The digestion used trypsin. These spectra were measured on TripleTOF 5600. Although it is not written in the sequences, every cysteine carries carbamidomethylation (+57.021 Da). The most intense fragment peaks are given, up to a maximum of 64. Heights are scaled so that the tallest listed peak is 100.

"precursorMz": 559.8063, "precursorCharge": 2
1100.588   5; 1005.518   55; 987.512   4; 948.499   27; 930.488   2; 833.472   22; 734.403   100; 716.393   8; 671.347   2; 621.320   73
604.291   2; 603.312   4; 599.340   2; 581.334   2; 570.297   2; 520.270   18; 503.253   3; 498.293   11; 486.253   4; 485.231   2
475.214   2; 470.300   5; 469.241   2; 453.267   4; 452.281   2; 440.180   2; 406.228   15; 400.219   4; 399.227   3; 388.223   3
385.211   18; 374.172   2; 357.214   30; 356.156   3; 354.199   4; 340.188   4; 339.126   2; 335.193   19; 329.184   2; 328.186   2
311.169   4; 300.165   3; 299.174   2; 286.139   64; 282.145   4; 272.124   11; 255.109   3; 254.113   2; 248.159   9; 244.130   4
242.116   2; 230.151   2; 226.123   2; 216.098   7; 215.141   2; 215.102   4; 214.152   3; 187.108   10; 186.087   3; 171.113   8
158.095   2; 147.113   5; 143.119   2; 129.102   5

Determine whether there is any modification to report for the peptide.
Negative.

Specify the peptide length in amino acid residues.
It contains 11 residues.

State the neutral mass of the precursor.
1117.598 Da, i.e. (m/z − 1.00728) × 2.

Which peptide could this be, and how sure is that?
{"LGDVLTNASTK": "99%"}

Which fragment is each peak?
y1 147.113; y2 248.159; y3 335.193; y4 406.228; y5 520.270; y6 621.320; y7 734.403; y8 833.472; y9 948.499; y10 1005.518; b2 171.113; b3 286.139; b4 385.211; b5 498.293; b6 599.340; y1-H2O 129.102; y2-H2O 230.151; y4-H2O 388.223; y5-NH3 503.253; y6-H2O 603.312; y6-NH3 604.291; y7-H2O 716.393; y9-H2O 930.488; y10-H2O 987.512; b6-H2O 581.334; a2 143.119; a4 357.214; a5 470.300; NA internal 186.087; DV-CO internal 187.108; DV internal 215.102; TN internal 216.098; GDV internal 272.124; LTN-H2O internal 311.169; DVL internal 328.186; LTN internal 329.184; LTNA internal 400.219